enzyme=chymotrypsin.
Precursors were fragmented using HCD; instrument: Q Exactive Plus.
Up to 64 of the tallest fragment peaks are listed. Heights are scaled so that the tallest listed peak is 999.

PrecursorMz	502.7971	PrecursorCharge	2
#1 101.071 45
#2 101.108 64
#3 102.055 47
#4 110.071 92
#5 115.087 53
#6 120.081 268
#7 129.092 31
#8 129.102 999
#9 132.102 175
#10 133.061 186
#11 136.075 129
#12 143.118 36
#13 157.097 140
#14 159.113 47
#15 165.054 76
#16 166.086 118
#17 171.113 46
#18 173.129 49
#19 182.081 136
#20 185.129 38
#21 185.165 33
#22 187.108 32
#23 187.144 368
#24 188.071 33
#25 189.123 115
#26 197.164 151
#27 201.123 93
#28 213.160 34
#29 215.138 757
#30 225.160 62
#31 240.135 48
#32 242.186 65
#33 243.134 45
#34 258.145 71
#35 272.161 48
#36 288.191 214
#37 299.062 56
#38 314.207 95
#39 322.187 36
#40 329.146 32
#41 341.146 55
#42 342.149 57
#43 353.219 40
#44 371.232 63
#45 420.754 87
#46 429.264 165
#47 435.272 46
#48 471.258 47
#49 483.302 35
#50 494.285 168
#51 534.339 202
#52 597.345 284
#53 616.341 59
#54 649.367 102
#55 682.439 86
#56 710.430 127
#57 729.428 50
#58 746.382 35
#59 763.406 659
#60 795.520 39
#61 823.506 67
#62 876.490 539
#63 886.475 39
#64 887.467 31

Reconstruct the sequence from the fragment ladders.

Precursor (2+) at m/z 502.7971: neutral mass 1003.580 Da.

y series from the C-terminal end, starting value H2O + H+ (19.018):
y1 166.086: +147.068 = F
y2 322.187: +156.101 = R
y3 435.272: +113.085 = L/I
y4 534.339: +99.067 = V
y5 649.367: +115.028 = D
y6 763.406: +114.039 = N
y7 876.490: +113.084 = L/I
Last y ion to whole peptide (MH+): 128.10 = K

b series, N-terminal end first, starting from the mass of a proton (1.007):
b2 242.186: +241.179 = a gap that may be K + L/I (this step gives no order)
b4 471.258: +229.072 = a gap that may be D + N (this step gives no order)

matched_peptide = KLNDVIRF; calculated_mass = 1003.581 Da. Caveat: nothing in these steps tells L from I.

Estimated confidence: firm
Peak assignments: y6 763.41; y7 876.49; immonium F 120.08; y4 534.34; prec-NH3++ 494.29; y1 166.09; y5 649.37; b2 242.19; a1 101.11; b2-NH3 225.16; b4 471.26; y3 435.27; y2 322.19; y6-NH3 746.38; NDV internal 329.15